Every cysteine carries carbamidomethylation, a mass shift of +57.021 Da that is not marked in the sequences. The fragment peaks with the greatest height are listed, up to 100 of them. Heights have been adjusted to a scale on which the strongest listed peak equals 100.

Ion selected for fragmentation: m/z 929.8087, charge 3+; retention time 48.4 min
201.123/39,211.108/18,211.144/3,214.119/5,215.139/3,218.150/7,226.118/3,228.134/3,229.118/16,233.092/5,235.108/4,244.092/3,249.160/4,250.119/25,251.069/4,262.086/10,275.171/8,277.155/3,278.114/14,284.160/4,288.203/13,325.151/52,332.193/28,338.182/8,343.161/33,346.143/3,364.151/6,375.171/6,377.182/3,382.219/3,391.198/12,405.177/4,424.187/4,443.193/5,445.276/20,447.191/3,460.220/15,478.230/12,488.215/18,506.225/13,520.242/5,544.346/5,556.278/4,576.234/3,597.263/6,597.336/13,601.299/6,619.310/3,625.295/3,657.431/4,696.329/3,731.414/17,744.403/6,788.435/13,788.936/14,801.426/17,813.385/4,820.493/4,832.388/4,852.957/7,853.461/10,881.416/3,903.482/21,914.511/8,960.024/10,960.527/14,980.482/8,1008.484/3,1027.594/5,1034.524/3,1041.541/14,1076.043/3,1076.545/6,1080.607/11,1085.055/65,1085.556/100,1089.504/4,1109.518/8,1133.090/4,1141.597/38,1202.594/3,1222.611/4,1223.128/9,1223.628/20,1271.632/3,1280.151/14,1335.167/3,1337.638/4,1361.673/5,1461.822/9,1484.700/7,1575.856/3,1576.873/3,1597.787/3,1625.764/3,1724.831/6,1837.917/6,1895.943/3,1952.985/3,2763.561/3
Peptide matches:
* EVNYLSM(+31.99)LTENPQRPYYLVLGGAK (0.90)
Mods: dioxidation on M7
Formula: C125H195N31O39S
Precursor error: +3.4 ppm
Bond coverage: 18 of 23
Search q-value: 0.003
From protein: Phosphoglycerate kinase (pgk, B5Y8I0)
Observed mass: 2786.404 Da
Order not shown by the fragments: E1-V2, P12-R14, P15-Y16, A23-K24
Explained peaks: y19(2+) M+1 1085.556; y19(2+) 1085.055; b3-H2O 325.151; a2 201.123; y20(2+) 1141.597; b3 343.161; y4 332.193; int(NY-CO) 250.119; y16(2+) 903.482; y5 445.276; y21(2+) M+1 1223.628; b4-H2O 488.215; b2-H2O 211.108; y13(2+) 731.414; b2 229.118; y17(2+) M+1 960.527; y18(2+) 1041.541; y14(2+) M+1 788.936; y22(2+) 1280.151; int(NY) 278.114; b4 506.225; y14(2+) 788.435; a4 478.230; int(NYL) 391.198; y10 1080.607; y17(2+) 960.024; y15(2+) M+1 853.461; y21(2+) 1223.128; y13 1461.822; y3 275.171; y2 218.150; y15(2+) 852.957; int(LSM(+31.99)) 364.151; y19-NH3(2+) 1076.545; b5-H2O 601.299; int(VN) 214.119; y6 544.346; int(PYY) 424.187; int(YL-CO) 249.160; int(SM(+31.99)) 251.069; y7 657.431; y8 820.493; y20-NH3(2+) 1133.090; y14 M+1 1576.873; int(LGG) 228.134; int(VNY) 377.182; int(LSM(+31.99)-H2O) 346.143; int(YL) 277.155; int(PQ) 226.118; int(LT) 215.139; y22-NH3(2+) 1271.632; int(PQR) 382.219; b5 619.310; y19-H2O(2+) 1076.043; int(EN) 244.092; y14 1575.856

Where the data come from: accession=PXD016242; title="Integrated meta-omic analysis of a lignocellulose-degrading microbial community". Proteins were subjected to digestion with trypsin. Which instrument and fragmentation? Q Exactive and HCD.